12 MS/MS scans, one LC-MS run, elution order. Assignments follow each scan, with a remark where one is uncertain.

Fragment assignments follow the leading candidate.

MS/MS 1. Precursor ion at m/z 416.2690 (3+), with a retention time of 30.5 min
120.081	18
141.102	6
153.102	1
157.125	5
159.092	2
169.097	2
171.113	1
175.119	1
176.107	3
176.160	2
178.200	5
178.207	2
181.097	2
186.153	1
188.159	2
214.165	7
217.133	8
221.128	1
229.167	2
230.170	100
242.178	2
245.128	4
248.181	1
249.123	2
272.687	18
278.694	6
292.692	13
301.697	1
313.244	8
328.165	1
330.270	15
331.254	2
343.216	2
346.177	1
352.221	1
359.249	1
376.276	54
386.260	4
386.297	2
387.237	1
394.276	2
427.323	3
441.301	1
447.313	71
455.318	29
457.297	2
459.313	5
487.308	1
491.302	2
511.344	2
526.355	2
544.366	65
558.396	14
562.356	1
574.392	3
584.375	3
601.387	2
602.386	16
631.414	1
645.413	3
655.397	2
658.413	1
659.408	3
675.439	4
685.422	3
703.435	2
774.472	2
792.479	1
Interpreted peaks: imm F = 120.081, internal-PA-CO = 141.102, internal-PA = 169.097, internal-PF-CO = 217.133, internal-FT-CO = 221.128, tag ion = 230.170, internal-PF = 245.128, internal-FT = 249.123, y3++ = 272.687, b3-H2O++ = 292.692, b3++ = 301.697, internal-PFT-H2O = 328.165, a1 = 330.270, b4-H2O++ = 343.216, internal-PFT = 346.177, b4++ = 352.221, y1-NH3 = 359.249, y1 = 376.276, a2 = 427.323, y2 = 447.313, b2 = 455.318, y3-H2O = 526.355, y3 = 544.366, a3 = 574.392, b3-H2O = 584.375, b3 = 602.386, y4 = 645.413, a4 = 675.439, b4-H2O = 685.422, b4 = 703.435, y5-H2O = 774.472, y5 = 792.479
Peptide candidates:
1) K(+229.16)PFTPAK(+229.16) - 0.75
2) something unlisted - 0.25

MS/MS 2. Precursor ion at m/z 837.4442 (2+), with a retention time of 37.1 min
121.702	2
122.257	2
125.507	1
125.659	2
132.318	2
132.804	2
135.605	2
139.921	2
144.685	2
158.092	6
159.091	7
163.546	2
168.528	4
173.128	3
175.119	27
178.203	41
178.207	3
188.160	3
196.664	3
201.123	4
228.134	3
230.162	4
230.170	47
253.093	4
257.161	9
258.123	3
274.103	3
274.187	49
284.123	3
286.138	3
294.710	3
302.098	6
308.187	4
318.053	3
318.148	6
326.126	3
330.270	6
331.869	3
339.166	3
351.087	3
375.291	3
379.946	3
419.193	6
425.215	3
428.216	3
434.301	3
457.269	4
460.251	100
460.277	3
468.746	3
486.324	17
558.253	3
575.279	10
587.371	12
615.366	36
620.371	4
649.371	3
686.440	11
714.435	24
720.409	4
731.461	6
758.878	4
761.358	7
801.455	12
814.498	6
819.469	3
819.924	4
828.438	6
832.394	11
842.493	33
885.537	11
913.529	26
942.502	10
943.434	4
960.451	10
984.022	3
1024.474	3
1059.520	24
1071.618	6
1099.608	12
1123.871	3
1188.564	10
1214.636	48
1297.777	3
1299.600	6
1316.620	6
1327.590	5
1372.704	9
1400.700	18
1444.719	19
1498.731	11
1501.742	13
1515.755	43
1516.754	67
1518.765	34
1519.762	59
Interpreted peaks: y1-NH3 = 158.092, imm W = 159.091, y1 = 175.119, internal-VQ = 228.134, tag ion = 230.170, y2-NH3 = 257.161, internal-AW = 258.123, y2 = 274.187, internal-GEV = 286.138, internal-DGE = 302.098, a1 = 330.270, internal-EVQA = 428.216, b6++ = 457.269, y4 = 460.251, b2 = 486.324, y5-NH3 = 558.253, y5 = 575.279, a3 = 587.371, b3 = 615.366, a4 = 686.440, b4 = 714.435, y6 = 761.358, a5 = 814.498, parent-H2O++ = 828.438, y7 = 832.394, b5 = 842.493, a6 = 885.537, b6 = 913.529, y8-NH3 = 943.434, y8 = 960.451, y9 = 1059.520, a7 = 1071.618, b7 = 1099.608, y10 = 1188.564, b8 = 1214.636, y11-NH3 = 1299.600, y11 = 1316.620, a10 = 1372.704, b10 = 1400.700
Peptide candidates:
1) K(+229.16)QEVQAWDGEVR - 0.90
2) (+229.16)-KQEVQAWDGEVR - 0.10
Precursor mass error: +0.2 ppm
Share of listed intensity explained: 58%
From protein: Ubiquitin carboxyl-terminal hydrolase 5 (Usp5, P56399)
Position in protein: 163-174
Residues the ladder does not order: G9-E10

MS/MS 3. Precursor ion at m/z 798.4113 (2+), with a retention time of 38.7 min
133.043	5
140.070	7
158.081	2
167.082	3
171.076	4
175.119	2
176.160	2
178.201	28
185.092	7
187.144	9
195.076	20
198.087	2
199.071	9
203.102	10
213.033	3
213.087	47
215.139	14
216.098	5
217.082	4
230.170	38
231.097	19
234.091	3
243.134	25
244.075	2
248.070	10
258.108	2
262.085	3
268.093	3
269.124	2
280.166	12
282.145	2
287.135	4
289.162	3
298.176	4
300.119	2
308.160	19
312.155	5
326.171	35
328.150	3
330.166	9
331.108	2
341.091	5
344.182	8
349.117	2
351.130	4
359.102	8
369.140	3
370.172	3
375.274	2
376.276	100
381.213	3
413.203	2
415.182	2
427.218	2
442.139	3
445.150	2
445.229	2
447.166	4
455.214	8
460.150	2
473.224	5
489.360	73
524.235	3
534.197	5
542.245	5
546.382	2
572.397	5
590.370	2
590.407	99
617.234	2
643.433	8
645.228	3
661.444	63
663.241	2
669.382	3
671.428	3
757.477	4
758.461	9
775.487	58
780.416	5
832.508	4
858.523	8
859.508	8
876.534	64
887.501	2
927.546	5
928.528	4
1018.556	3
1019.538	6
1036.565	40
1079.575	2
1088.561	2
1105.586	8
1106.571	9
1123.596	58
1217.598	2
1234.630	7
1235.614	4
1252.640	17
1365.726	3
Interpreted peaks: imm C(cam) = 133.043, internal-TL-CO = 187.144, internal-TN-H2O = 198.087, internal-ES-H2O = 199.071, a2 = 203.102, b2-H2O = 213.087, internal-TL = 215.139, internal-TN = 216.098, internal-ES = 217.082, tag ion = 230.170, b2 = 231.097, internal-C(+57.02)T-CO = 234.091, internal-LE = 243.134, internal-C(+57.02)T-H2O = 244.075, internal-SC(+57.02) = 248.070, internal-C(+57.02)T = 262.085, internal-TNA-H2O = 269.124, internal-TNA = 287.135, internal-LES-H2O = 312.155, b3-H2O = 326.171, internal-LES = 330.166, internal-SC(+57.02)T-H2O = 331.108, b3 = 344.182, internal-SC(+57.02)T = 349.117, y1 = 376.276, a4 = 445.229, internal-C(+57.02)TNA = 447.166, b4-H2O = 455.214, b4 = 473.224, y2 = 489.360, b5-H2O = 542.245, y3-H2O = 572.397, y3 = 590.407, y4-H2O = 643.433, y4 = 661.444, y5-H2O = 757.477, y5-NH3 = 758.461, y5 = 775.487, y6-H2O = 858.523, y6-NH3 = 859.508, y6 = 876.534, y7-H2O = 1018.556, y7-NH3 = 1019.538, y7 = 1036.565, y8-H2O = 1105.586, y8-NH3 = 1106.571, y8 = 1123.596, y9-H2O = 1234.630, y9-NH3 = 1235.614, y9 = 1252.640, y10 = 1365.726
Peptide candidates:
1) ETLESC(+57.02)TNATLK(+229.16) - 0.99
Precursor mass error: +0.3 ppm
Share of listed intensity explained: 81%
From protein: Cationic amino acid transporter 2 (Slc7a2, P18581)
Position in protein: 449-460
Residues the ladder does not order: E1-T2

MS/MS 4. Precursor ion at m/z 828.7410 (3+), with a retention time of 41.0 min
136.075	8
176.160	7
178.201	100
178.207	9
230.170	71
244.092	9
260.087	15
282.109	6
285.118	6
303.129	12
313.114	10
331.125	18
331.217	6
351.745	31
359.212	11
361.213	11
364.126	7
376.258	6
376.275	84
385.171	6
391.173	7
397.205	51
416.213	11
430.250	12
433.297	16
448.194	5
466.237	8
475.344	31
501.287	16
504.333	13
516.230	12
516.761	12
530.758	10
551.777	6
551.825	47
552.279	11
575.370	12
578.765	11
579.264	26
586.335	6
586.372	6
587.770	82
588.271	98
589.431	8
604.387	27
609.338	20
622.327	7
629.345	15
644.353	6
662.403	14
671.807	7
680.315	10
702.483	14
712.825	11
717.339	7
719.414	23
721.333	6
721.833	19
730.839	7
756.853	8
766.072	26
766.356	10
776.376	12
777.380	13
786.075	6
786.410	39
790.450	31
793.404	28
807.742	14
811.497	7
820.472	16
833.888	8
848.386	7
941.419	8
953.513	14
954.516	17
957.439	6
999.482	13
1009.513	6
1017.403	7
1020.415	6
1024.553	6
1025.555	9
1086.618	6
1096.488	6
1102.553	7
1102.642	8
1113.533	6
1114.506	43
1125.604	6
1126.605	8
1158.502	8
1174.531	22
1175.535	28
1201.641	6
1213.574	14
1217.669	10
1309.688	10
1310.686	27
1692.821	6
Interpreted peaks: imm Y = 136.075, tag ion = 230.170, y1 = 376.275, b4++ = 397.205, y2 = 475.344, b7-H2O++ = 578.765, b7-H2O++ isotope = 579.264, y3-H2O = 586.372, b7++ = 587.770, b7++ isotope = 588.271, y3 = 604.387, y4 = 719.414, b10-H2O++ = 721.333, b10-H2O++ isotope = 721.833, b11-H2O++ = 756.853, b4-NH3 = 776.376, y12++ = 777.380, y5 = 790.450, b4 = 793.404, y6 = 953.513, y6 isotope = 954.516, y7 = 1024.553, y7 isotope = 1025.555, y8 = 1125.604, y8 isotope = 1126.605, b7 = 1174.531, b7 isotope = 1175.535, y10 = 1309.688, y10 isotope = 1310.686
Peptide candidates:
1) (+229.16)-YREDHEDPSTAYADEVK(+229.16) as its M+1 isotope - 0.99
Share of listed intensity explained: 47%
From protein: Ethanolamine-phosphate phospho-lyase (Etnppl, Q8BWU8)
Position in protein: 178-194
Residues the ladder does not order: Y1-D4, E6-D7, P8-S9

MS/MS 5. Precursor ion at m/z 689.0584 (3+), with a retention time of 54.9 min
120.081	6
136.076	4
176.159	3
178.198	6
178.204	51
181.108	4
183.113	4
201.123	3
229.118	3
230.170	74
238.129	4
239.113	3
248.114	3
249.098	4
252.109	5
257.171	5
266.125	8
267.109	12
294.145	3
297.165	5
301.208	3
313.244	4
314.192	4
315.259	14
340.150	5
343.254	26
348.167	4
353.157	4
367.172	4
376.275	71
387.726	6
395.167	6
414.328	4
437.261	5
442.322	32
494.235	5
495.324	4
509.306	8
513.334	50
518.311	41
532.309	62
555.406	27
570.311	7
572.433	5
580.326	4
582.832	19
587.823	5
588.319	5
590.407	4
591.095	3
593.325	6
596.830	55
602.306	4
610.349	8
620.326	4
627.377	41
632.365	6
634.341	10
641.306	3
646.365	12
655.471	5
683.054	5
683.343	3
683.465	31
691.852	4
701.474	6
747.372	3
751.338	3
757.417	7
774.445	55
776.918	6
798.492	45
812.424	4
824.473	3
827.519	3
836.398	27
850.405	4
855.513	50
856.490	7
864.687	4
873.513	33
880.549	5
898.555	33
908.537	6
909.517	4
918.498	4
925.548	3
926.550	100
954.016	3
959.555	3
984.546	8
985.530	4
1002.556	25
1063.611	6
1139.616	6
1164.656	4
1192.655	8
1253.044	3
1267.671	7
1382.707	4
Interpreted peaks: imm F = 120.081, internal-EV-CO = 201.123, internal-EV = 229.118, tag ion = 230.170, internal-HE-CO = 239.113, internal-HE-H2O = 249.098, internal-NH = 252.109, y2++ = 257.171, internal-GAH = 266.125, internal-HE = 267.109, y3++ = 314.192, a1 = 315.259, b1 = 343.254, y1 = 376.275, y4++ = 387.726, internal-GAHE = 395.167, a2 = 414.328, y5++ = 437.261, b2 = 442.322, y2-H2O = 495.324, y2 = 513.334, b8++ = 532.309, b3 = 555.406, y7++ = 570.311, b9-H2O++ = 587.823, b9-NH3++ = 588.319, b9++ = 596.830, y3-NH3 = 610.349, y3 = 627.377, y9++ = 634.341, b10++ = 646.365, a4 = 655.471, parent-H2O+++ = 683.054, y10-NH3++ = 683.343, b4 = 683.465, y10++ = 691.852, y11-NH3++ = 747.372, y4-NH3 = 757.417, y4 = 774.445, b12++ = 776.918, b5 = 798.492, y12++ = 812.424, a6 = 827.519, b6 = 855.513, y5-NH3 = 856.490, y5 = 873.513, a7 = 898.555, b7-H2O = 908.537, b7-NH3 = 909.517, b7 = 926.550, y6-H2O = 984.546, y6-NH3 = 985.530, y6 = 1002.556, b8 = 1063.611, y7 = 1139.616, a9 = 1164.656, b9 = 1192.655, y9 = 1267.671, y10 = 1382.707
Peptide candidates:
1) (+229.16)-LVLQN(+0.98)GAHEVFNHK(+229.16) - 0.99
Precursor mass error: +0.6 ppm
Share of listed intensity explained: 78%
From protein: Quinone oxidoreductase (Cryz, P47199)
Position in protein: 188-201
Residues the ladder does not order: none

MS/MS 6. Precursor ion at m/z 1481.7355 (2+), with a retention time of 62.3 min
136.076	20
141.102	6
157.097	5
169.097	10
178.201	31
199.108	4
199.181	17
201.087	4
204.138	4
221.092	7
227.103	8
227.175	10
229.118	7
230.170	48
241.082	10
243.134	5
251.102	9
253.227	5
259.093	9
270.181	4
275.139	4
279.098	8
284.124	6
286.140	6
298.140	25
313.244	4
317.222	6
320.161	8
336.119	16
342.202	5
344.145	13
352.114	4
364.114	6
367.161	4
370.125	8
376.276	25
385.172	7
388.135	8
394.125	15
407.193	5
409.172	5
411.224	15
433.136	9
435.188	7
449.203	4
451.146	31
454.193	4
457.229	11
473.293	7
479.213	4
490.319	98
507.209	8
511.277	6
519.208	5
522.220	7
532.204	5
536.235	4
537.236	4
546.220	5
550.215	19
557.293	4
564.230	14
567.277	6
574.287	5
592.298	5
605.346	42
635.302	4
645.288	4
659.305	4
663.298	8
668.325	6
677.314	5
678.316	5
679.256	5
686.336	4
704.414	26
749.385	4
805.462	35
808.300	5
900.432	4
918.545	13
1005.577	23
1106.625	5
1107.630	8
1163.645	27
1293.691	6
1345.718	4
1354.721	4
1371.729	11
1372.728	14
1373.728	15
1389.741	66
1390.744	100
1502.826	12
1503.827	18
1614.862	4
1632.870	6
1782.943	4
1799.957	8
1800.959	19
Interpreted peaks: imm Y = 136.076, internal-PA-CO = 141.102, internal-GV = 157.097, internal-PA = 169.097, internal-EP-CO = 199.108, a2 = 199.181, internal-AE = 201.087, internal-YG = 221.092, internal-EP = 227.103, b2 = 227.175, internal-ID = 229.118, tag ion = 230.170, internal-EE-H2O = 241.082, internal-EL = 243.134, internal-DY-CO = 251.102, internal-EE = 259.093, internal-DY = 279.098, internal-PEG = 284.124, internal-GVE = 286.140, internal-EPA = 298.140, internal-YGV = 320.161, internal-DYG = 336.119, b3 = 342.202, internal-IDD = 344.145, internal-EEE-H2O = 370.125, y1 = 376.276, internal-PEGT = 385.172, internal-EEE = 388.135, internal-DDY = 394.125, internal-PAEL = 411.224, internal-DYGV = 435.188, internal-YGVE = 449.203, internal-DDYG = 451.146, b4 = 457.229, y2-NH3 = 473.293, y2 = 490.319, internal-IDDY = 507.209, y3 = 605.346, b6-H2O = 659.305, b6 = 677.314, y4 = 704.414, y5 = 805.462, y6 = 918.545, y7 = 1005.577, y8 = 1106.625, y9 = 1163.645, y11-H2O = 1371.729, y11-NH3 = 1372.728, y11-NH3 isotope = 1373.728, y11 = 1389.741, y11 isotope = 1390.744, y12 = 1502.826, y12 isotope = 1503.827, y15-NH3 = 1782.943, y15 = 1799.957
Peptide candidates:
1) LIDDYGVEEEPAELPEGTSLTVDNK(+229.16) - 0.99
Precursor mass error: +0.6 ppm
Share of listed intensity explained: 77%
From protein: Transcriptional activator protein Pur-alpha (Pura, P42669)
Position in protein: 204-228
Residues the ladder does not order: Y5-G6, V7-E10, P11-E13, P15-E16

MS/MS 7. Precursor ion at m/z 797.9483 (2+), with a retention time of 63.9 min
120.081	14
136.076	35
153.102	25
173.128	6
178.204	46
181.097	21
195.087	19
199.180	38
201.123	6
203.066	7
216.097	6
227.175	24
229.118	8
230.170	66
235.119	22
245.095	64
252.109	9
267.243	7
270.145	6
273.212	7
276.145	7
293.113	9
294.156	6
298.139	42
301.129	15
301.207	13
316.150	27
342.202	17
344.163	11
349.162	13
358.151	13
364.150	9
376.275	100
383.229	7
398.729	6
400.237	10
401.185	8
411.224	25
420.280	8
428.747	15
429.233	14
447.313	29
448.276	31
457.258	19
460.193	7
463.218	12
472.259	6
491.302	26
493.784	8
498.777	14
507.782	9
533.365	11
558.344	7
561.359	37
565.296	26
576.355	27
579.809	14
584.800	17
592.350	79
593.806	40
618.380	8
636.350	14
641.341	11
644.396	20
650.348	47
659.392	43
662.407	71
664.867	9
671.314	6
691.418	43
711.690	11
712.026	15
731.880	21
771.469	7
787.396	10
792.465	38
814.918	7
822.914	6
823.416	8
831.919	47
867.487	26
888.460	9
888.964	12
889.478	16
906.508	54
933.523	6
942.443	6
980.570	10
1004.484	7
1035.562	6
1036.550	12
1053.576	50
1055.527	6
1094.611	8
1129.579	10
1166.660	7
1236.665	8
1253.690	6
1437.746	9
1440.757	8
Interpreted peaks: imm F = 120.081, a2 = 199.180, b2 = 227.175, tag ion = 230.170, internal-IDS-H2O = 298.139, internal-IDS = 316.150, b3 = 342.202, y1 = 376.275, b4-H2O = 411.224, b4 = 429.233, internal-DSLF = 463.218, y2 = 491.302, y3 = 592.350, y4 = 691.418, y5 = 792.465, y6-NH3 = 889.478, y6 = 906.508, y7-H2O = 1035.562, y7-NH3 = 1036.550, y7 = 1053.576, y8 = 1166.660, y9-NH3 = 1236.665, y9 = 1253.690
Peptide candidates:
1) IIDSLFNTVTDK(+229.16) - 0.99
Precursor mass error: +0.2 ppm
Share of listed intensity explained: 37%
From protein: UDP-glucose 6-dehydrogenase (Ugdh, O70475)
Position in protein: 318-329
Residues the ladder does not order: none

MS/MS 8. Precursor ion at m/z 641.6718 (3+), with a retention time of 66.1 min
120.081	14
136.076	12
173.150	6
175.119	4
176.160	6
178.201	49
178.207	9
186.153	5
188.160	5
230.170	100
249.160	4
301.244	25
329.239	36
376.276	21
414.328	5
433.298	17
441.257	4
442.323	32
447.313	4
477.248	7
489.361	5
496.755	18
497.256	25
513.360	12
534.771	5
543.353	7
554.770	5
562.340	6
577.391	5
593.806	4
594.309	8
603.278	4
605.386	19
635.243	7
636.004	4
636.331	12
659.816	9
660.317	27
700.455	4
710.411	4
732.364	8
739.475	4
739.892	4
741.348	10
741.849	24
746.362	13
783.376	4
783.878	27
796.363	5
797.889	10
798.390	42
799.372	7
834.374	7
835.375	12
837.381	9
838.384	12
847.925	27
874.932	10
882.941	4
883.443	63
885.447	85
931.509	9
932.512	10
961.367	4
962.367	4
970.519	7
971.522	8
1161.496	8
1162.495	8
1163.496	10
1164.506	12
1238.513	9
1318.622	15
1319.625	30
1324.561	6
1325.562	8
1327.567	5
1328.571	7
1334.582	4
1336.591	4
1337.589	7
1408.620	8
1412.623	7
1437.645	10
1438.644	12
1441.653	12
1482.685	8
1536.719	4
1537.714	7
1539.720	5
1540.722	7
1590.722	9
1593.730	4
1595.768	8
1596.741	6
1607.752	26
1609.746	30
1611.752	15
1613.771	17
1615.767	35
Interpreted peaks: imm F = 120.081, imm Y = 136.076, tag ion = 230.170, a1 = 301.244, b1 = 329.239, y1 = 376.276, a2 = 414.328, y2 = 433.298, b2 = 442.323, y6-NH3++ = 477.248, y3 = 562.340, a3 = 577.391, b3 = 605.386, parent-NH3+++ = 636.004, y9++ = 659.816, y10++ = 741.348, y11++ = 797.889, y6 = 970.519, y6 isotope = 971.522, y9 = 1318.622
Peptide candidates:
1) (+229.16)-VLYPNDNFFEGK(+229.16) and a sodium ion in place of a proton (+21.982 Da), position not fixed by the fragments - 0.90

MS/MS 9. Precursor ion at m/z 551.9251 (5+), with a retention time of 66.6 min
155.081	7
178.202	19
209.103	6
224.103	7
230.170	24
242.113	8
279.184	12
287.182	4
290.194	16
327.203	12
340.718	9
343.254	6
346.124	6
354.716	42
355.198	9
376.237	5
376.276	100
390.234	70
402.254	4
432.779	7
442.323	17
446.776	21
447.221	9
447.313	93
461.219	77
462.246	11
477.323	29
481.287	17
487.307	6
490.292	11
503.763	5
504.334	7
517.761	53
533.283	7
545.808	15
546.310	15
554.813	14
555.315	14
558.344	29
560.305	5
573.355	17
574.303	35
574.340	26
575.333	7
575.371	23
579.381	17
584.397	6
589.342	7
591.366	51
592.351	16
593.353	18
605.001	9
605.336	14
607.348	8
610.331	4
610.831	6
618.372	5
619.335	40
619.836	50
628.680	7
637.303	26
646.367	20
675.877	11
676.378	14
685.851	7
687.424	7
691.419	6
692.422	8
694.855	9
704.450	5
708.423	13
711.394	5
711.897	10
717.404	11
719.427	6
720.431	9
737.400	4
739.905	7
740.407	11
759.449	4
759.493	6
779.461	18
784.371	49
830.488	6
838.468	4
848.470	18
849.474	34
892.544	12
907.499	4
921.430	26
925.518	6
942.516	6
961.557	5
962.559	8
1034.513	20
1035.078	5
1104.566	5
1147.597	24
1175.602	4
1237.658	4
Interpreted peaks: tag ion = 230.170, b3++ = 290.194, b1 = 343.254, internal-SEE = 346.124, b4++ = 354.716, y1 = 376.276, b5++ = 390.234, b2 = 442.323, b6++ = 446.776, y2 = 447.313, b7-H2O++ = 481.287, b7++ = 490.292, b8-H2O++ = 545.808, b8-H2O++ isotope = 546.310, b8++ = 554.813, b8++ isotope = 555.315, y3-NH3 = 558.344, y3 = 575.371, b3 = 579.381, internal-PVHALA = 589.342, b9-H2O++ = 610.331, b9-H2O++ isotope = 610.831, b9++ = 619.335, b9++ isotope = 619.836, b10++ = 675.877, b10++ isotope = 676.378, b4 = 708.423, b11++ = 711.394, b11++ isotope = 711.897, b12++ = 739.905, b12++ isotope = 740.407, y5 = 759.493, b5 = 779.461, b6 = 892.544, b7-H2O = 961.557, b7-H2O isotope = 962.559, b9 = 1237.658
Peptide candidates:
1) (+229.16)-LVHEALSEELAGPVHALAIQAK(+229.16) as its M+1 isotope - 0.99
Share of listed intensity explained: 47%
From protein: BolA-like protein 1 (Bola1, Q9D8S9)
Position in protein: 88-109
Residues the ladder does not order: P13-L17, A18-I19

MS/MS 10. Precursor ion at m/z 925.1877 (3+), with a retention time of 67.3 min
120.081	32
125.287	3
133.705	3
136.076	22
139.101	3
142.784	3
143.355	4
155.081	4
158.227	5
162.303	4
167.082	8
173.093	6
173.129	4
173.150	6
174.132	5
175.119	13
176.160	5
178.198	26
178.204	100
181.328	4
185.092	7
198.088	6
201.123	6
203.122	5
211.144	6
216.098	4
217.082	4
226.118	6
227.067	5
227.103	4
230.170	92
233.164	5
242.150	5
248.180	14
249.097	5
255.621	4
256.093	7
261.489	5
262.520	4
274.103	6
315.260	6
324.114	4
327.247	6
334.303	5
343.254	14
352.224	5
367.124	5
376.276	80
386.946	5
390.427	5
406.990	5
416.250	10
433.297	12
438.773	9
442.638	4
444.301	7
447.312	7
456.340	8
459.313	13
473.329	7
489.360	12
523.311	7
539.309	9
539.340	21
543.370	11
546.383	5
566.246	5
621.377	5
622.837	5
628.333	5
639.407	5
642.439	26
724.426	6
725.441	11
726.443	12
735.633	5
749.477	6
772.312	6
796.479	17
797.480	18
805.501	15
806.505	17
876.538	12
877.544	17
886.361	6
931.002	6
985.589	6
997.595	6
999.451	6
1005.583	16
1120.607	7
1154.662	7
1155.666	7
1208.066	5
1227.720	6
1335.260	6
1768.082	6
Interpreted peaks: imm Y = 136.076, tag ion = 230.170, internal-N(+0.98)GT-H2O = 256.093, internal-N(+0.98)GT = 274.103, a1 = 315.260, b1 = 343.254, y1 = 376.276, b2 = 444.301, y2 = 539.340, b3 = 543.370, y3-NH3 = 621.377, b4 = 642.439, y4 = 725.441, y4 isotope = 726.443, y5 = 796.479, y5 isotope = 797.480, b5 = 805.501, b5 isotope = 806.505, b6 = 876.538, b6 isotope = 877.544, b7 = 1005.583, b8 = 1120.607, y9 = 1154.662, y9 isotope = 1155.666
Peptide candidates:
1) (+229.16)-ITVVYAEN(+0.98)GTVLQGTTVASVYK(+229.16) as its M+1 isotope - 0.90
Share of listed intensity explained: 44%
From protein: Serum paraoxonase/arylesterase 1 (Pon1, P52430)
Position in protein: 317-338
Residues the ladder does not order: G9-Q13, G14-V17, S19-V20

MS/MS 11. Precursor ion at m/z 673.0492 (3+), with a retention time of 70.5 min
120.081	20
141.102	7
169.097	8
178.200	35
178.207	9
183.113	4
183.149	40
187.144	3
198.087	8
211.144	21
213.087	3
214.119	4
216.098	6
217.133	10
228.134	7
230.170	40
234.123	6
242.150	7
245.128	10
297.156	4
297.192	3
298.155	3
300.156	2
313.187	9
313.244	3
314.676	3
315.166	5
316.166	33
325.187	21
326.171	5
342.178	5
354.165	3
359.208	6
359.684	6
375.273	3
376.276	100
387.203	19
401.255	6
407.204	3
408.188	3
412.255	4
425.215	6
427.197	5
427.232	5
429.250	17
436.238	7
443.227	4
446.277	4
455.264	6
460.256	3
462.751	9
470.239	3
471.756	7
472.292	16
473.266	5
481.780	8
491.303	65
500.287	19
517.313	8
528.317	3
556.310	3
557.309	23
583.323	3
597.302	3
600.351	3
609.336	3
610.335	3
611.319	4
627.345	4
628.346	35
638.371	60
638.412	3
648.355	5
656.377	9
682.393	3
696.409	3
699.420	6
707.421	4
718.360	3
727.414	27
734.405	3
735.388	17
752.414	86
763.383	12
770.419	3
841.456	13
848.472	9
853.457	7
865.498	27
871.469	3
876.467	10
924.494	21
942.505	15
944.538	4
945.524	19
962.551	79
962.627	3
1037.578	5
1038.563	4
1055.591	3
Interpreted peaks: imm F = 120.081, a2 = 141.102, b2 = 169.097, internal-LP-CO = 183.149, internal-NT-H2O = 198.087, internal-LP = 211.144, internal-VN = 214.119, internal-NT = 216.098, internal-PF-CO = 217.133, internal-QV = 228.134, tag ion = 230.170, internal-LQ = 242.150, internal-PF = 245.128, internal-VNT-H2O = 297.156, b3-H2O = 298.155, internal-ALQ = 313.187, internal-VNT = 315.166, b3 = 316.166, internal-PLN = 325.187, internal-QVN = 342.178, a4 = 359.208, y1 = 376.276, b4 = 387.203, internal-ALQV = 412.255, internal-PFAL = 429.250, internal-QVNT = 443.227, internal-LQVN = 455.264, internal-FALQ = 460.256, a5 = 472.292, y6-NH3++ = 473.266, y6++ = 481.780, y2 = 491.303, b5 = 500.287, internal-PFALQ = 557.309, a6 = 600.351, b6-H2O = 610.335, b6-NH3 = 611.319, b6 = 628.346, y3 = 638.371, internal-PFALQV = 656.377, a7 = 699.420, b7 = 727.414, y4-H2O = 734.405, y4-NH3 = 735.388, y4 = 752.414, b8 = 841.456, y5-NH3 = 848.472, y5 = 865.498, b9-H2O = 924.494, b9 = 942.505, y6-H2O = 944.538, y6-NH3 = 945.524, y6 = 962.551, b10-H2O = 1037.578, b10-NH3 = 1038.563, b10 = 1055.591
Peptide candidates:
1) APFALQVNTLPLNFDK(+229.16) - 0.99
Precursor mass error: +0.5 ppm
Share of listed intensity explained: 82%
From protein: Pregnancy zone protein (Pzp, Q61838)
Position in protein: 1358-1373
Residues the ladder does not order: A1-P2

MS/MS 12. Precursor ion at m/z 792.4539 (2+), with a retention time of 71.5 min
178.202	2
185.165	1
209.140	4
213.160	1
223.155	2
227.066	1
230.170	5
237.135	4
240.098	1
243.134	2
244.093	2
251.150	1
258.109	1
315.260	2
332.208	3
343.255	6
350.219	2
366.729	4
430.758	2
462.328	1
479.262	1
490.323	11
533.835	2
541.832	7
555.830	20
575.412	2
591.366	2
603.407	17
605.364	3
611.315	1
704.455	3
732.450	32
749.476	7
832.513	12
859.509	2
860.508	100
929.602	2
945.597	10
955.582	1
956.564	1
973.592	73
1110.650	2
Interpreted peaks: internal-VL-CO = 185.165, internal-HV-CO = 209.140, internal-VL = 213.160, internal-IH-CO = 223.155, tag ion = 230.170, internal-HV = 237.135, internal-EQ-H2O = 240.098, internal-LE = 243.134, y2-H2O = 244.093, internal-IH = 251.150, internal-EQ = 258.109, a1 = 315.260, b1 = 343.255, internal-IHV = 350.219, a2 = 462.328, internal-HVLE = 479.262, b2 = 490.323, b7++ = 555.830, a3 = 575.412, b3 = 603.407, b8++ = 605.364, y5 = 611.315, a4 = 704.455, b4 = 732.450, a5 = 832.513, b5 = 860.508, a6 = 945.597, b6-H2O = 955.582, b6-NH3 = 956.564, b6 = 973.592, b7 = 1110.650
Peptide candidates:
1) (+229.16)-LFLEQIHVLEN - 0.99
Precursor mass error: +0.7 ppm
Share of listed intensity explained: 91%
Residues the ladder does not order: L9-N11

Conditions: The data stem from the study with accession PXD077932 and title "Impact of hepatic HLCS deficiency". This sample is of Mus musculus origin. Conditions of this sample: run type: fraction series; material: liver; genotype: Hlcs floxed; time: 24 h fasted; tmt mix: eGFP-injected control and iCre-injected Hlcs liver knockout; fraction: 9. The sample was digested using trypsin. The instrument in this experiment was Orbitrap Fusion Lumos; ions were fragmented by HCD.